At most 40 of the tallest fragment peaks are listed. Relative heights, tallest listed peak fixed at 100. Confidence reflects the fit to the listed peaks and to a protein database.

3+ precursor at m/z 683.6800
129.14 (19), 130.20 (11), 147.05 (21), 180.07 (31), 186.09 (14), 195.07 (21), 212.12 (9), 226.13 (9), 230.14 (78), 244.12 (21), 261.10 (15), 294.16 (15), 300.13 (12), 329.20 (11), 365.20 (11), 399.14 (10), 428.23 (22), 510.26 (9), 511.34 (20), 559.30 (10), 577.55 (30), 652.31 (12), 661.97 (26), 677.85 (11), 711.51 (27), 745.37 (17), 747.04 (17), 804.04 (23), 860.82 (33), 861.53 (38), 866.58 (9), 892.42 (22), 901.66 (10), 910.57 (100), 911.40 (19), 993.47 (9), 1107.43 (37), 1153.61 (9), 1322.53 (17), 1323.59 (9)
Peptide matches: not identified

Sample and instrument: The proteins were cleaved with trypsin. The instrument was Orbitrap Fusion, and the fragmentation method was HCD. Fragment tolerance: 0.5 m/z.